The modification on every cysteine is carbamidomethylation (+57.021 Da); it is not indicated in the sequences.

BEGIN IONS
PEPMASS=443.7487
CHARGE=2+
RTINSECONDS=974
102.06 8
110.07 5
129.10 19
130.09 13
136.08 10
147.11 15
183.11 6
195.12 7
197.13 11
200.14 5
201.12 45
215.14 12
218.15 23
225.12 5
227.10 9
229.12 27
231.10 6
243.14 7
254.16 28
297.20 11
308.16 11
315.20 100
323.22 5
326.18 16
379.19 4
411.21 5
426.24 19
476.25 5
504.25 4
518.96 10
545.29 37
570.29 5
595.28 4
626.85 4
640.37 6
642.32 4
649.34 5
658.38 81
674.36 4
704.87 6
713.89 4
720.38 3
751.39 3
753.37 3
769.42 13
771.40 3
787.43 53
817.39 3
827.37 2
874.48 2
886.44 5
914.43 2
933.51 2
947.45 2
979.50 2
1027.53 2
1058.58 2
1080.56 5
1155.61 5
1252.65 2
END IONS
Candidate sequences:
1) VELTEPAK (near certain)
Mods: none; Monoisotopic mass: 885.4807 Da; Bonds covered: 6 of 7; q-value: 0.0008; Protein match: Polymeric immunoglobulin receptor (PIGR, P01832); Measured neutral mass: 885.483 Da
Assigned peaks: 102.06 is immonium E, 129.10 is y1-18, 130.09 is y1-17, 147.11 is y1, 197.13 is internal-LT-18, 200.14 is y2-18, 201.12 is a2, 215.14 is internal-LT, 218.15 is y2, 225.12 is internal-EL-18, 229.12 is b2, 231.10 is internal-TE, 243.14 is internal-EL, 315.20 is y3, 426.24 is y4-18, 545.29 is y5, 640.37 is y6-18, 658.38 is y6, 769.42 is y7-18, 787.43 is y7

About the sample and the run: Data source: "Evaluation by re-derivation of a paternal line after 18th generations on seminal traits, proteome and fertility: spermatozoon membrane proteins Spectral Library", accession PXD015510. Sample: Oryctolagus cuniculus cuniculus. The study asks whether 18 generations of selection for daily growth in a paternal rabbit line changed seminal traits, seminal plasma and sperm proteome, and fertility, comparing two groups re-derived from vitrified embryos. This dataset is the spectral library for spermatozoon membrane proteins, built from a pool of all membrane samples. Pooled sperm membrane protein extracts resolved by 1D SDS-PAGE, 5 gel slices in-gel trypsin digested; nanoLC C18 30-min gradient on TripleTOF 5600, data-dependent acquisition for SWATH spectral library. Sample conditions: strain: paternal line R; material: spermatozoa. The digesting enzyme was trypsin. The spectra were recorded on TripleTOF 5600.